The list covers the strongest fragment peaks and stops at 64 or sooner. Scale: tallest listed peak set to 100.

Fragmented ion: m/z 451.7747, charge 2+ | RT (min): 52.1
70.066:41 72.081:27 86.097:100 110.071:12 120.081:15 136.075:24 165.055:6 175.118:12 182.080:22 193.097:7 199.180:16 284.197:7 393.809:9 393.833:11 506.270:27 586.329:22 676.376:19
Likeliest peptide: LLGLPAYR (prob. 0.95)
Modifications: none | Monoisotopic mass: 901.5385 Da | Precursor error: -4.1 ppm | Matched intensity: 65% | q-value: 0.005 | Measured neutral mass: 901.535 Da
Fragment matches:
70.066 41 immonium P
72.081 27 none
86.097 100 immonium L/I
110.071 12 none
120.081 15 none
136.075 24 immonium Y
165.055 6 none
175.118 12 y1
182.080 22 none
193.097 7 none
199.180 16 a2
284.197 7 b3
393.809 9 none
393.833 11 none
506.270 27 y4
586.329 22 none
676.376 19 y6

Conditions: The sample was obtained from Bos taurus. The study asks how infection with the parasite Theileria annulata changes the protein cargo of extracellular vesicles released by host cells. EV were isolated from a bovine lymphosarcoma cell line (BL20) and the same line infected in vitro with T. annulata (TBL20), with six biological replicates each, and compared by label-free proteomics. Recorded for this sample: strain: TBL20 (BL20 infected with Theileria annulata Hissar); material: extracellular vesicles from culture supernatant; treatment: Theileria annulata infection; time: 12 hours conditioning; medium: RPMI with 20% EV-depleted fetal calf serum; extract: ultracentrifugation EV pellet, tryptic digest. Proteolysis: trypsin. Source instrument: Q Exactive.